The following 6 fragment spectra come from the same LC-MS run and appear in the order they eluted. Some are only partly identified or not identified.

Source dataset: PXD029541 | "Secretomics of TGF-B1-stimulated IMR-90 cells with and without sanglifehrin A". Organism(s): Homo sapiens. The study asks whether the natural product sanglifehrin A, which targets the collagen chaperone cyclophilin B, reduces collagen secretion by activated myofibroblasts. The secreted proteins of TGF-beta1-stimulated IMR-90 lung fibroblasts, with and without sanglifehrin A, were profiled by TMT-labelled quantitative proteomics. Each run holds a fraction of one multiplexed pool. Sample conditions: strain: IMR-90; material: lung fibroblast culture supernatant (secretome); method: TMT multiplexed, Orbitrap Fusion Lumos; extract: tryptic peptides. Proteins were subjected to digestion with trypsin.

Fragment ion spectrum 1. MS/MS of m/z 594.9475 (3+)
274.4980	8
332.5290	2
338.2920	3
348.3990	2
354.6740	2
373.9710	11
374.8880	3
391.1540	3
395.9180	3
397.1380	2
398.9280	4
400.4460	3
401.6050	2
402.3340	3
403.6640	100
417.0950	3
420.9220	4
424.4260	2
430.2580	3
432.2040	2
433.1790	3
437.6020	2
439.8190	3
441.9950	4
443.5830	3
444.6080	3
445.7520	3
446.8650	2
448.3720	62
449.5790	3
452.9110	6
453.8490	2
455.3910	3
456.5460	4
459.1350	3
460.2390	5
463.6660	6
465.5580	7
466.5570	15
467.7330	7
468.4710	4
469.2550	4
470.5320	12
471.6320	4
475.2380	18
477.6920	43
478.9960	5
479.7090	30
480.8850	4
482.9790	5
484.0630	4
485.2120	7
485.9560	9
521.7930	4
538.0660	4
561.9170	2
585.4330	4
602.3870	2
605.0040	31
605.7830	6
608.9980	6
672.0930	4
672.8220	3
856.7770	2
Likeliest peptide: not identified

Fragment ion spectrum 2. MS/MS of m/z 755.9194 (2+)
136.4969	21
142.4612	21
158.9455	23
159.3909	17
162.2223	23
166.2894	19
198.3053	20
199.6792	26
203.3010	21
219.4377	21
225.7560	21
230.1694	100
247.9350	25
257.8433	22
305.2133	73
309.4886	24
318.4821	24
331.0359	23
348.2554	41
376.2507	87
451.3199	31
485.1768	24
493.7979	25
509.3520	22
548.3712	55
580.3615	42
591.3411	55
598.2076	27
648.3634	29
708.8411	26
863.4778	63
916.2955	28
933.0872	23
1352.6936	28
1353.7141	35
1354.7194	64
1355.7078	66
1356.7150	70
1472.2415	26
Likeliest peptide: [TMTpro]-AGGTGPGEEK[TMTpro]
Probability: 80%
Next best: another sequence or form (confidence 20%)
Fragment annotation: 451.3199: y1; 580.3615: y2; 863.4778: y5; 376.2507: b1; 591.3411: b4; 648.3634: b5; 348.2554: a1; 305.2133: tag ion

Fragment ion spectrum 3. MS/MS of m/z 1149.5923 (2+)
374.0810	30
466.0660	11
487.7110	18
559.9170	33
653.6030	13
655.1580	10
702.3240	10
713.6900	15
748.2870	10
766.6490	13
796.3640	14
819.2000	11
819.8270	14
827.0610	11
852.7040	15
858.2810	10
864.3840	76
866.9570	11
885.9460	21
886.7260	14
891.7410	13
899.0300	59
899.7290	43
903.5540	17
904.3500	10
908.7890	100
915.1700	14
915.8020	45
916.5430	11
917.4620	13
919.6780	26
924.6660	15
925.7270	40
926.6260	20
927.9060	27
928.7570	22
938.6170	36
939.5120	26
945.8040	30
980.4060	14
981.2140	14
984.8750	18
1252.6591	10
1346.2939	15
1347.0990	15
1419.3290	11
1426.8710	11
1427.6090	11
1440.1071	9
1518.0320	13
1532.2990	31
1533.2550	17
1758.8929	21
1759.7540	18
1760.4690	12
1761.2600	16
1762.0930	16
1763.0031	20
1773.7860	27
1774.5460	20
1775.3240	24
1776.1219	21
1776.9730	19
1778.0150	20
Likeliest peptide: unknown

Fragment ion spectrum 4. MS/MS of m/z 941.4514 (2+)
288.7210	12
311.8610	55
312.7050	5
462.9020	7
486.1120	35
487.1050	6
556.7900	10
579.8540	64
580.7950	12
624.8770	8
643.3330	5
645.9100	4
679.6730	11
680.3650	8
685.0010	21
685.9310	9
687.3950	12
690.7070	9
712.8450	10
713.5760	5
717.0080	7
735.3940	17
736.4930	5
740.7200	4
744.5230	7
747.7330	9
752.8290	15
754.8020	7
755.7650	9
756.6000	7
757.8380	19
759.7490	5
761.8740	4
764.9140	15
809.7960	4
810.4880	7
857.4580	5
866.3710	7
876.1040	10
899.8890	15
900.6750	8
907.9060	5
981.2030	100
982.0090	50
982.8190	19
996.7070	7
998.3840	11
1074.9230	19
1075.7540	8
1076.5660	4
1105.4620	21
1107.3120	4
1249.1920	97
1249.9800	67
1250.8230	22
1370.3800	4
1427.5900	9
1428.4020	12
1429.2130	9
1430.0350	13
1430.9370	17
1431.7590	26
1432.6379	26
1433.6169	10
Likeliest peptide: no reliable match

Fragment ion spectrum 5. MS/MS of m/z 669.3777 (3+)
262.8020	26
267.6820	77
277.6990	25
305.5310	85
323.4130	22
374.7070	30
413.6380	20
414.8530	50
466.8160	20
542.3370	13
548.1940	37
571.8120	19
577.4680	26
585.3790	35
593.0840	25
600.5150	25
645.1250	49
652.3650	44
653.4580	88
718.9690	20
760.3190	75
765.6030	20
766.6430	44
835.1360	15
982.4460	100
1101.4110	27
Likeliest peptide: not identified

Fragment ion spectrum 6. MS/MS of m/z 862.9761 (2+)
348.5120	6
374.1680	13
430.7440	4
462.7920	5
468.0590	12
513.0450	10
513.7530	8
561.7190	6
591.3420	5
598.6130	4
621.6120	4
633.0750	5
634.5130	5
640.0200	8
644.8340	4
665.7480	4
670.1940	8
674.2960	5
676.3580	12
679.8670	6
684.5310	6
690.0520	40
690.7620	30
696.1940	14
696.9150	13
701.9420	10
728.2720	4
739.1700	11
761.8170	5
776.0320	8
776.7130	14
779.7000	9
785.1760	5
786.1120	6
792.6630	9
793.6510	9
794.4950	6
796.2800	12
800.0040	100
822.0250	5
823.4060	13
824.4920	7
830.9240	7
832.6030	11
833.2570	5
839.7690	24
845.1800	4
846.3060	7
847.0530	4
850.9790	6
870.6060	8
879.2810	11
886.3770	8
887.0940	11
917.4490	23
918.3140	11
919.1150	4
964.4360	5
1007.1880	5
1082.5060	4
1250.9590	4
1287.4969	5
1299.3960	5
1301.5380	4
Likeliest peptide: no reliable match